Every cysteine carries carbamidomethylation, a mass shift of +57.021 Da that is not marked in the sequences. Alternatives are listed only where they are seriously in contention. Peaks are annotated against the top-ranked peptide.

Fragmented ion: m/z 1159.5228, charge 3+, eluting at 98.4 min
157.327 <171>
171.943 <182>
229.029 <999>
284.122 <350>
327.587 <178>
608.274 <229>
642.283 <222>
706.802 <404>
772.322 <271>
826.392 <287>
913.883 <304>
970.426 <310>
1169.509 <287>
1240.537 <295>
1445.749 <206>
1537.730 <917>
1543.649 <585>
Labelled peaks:
608.274 y(5)
1169.509 y(10)
1240.537 y(11)
1537.730 y(14)
826.392 b(7)
642.283 b(11)^2
706.802 b(12)^2
1543.649 b(13)
772.322 b(13)^2
913.883 b(16)^2
970.426 b(17)^2
284.122 internal-PAD
Hits: {"KSHCIAEVENDEMPADLPSLAADFVESKDVC": "90%"}
Mods: only the fixed ones
Molecular formula: C146H230N38O54S3
Calculated monoisotopic mass: 3475.5582 Da
Mass error: -3.3 ppm
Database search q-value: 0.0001
Measured neutral mass: 3475.547 Da
Order not shown by the fragments: K1-E7, V8-D11, P14-D16, P18-L20, A22-E26, S27-C31

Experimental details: The material is from Homo sapiens. Experimental condition: material: frontal cortex; clinical group: Alzheimer's disease. The proteins were cleaved with Lys-N. Run on Orbitrap Eclipse, fragmented with HCD.